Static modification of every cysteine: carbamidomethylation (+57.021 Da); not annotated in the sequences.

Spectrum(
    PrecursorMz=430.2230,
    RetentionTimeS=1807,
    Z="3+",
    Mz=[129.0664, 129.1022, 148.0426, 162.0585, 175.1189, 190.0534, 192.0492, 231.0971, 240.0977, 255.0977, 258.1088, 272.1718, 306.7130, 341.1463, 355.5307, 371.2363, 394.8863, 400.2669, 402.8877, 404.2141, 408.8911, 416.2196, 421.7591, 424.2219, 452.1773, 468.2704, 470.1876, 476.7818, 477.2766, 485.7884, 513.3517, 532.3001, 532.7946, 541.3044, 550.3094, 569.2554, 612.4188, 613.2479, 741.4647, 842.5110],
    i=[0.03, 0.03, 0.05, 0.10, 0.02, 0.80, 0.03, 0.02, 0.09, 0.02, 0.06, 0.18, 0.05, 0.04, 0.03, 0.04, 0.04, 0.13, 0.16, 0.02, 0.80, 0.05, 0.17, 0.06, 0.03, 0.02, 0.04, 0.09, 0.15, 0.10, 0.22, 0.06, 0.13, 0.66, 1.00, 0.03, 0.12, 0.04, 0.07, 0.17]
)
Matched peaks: 175.1189 [y1 +R], 272.1718 [y2 +P], 400.2669 [y3 +K], 513.3517 [y4 +L], 612.4188 [y5 +V], 306.7130 [y5^2], 741.4647 [y6 +E], 371.2363 [y6^2], 842.5110 [y7 +T], 421.7591 [y7^2], 485.7884 [y8^2 +Q], 550.3094 [y9^2 +E], 190.0534 [b1 +(ac)-M(ox)], 476.7818 [y8-H2O^2], 477.2766 [y8-NH3^2], 541.3044 [y9-H2O^2], 255.0977 [b2-CH4SO], 613.2479 [b5-CH4SO], 162.0585 [a1], 408.8911 [parent-CH4SO^3], 424.2219 [parent-H2O^3], 231.0971 [int. TE], 240.0977 [int. EQ-H2O], 258.1088 [int. EQ]
Best hit: (ac)-M(ox)EQTEVLKPR
Posterior probability: 0.99
Monoisotopic mass: 1287.6493 Da
Precursor error: -1.6 ppm
Bond coverage: 9 of 9
Protein: Cysteine dioxygenase type 1 (CDO1, Q16878)
Position in protein: 1-10
Protein's organism: Homo sapiens
Residues the ladder does not order: none

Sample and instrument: The sample under study is from Homo sapiens. The digest was prepared with trypsin. Fragmentation technique: HCD.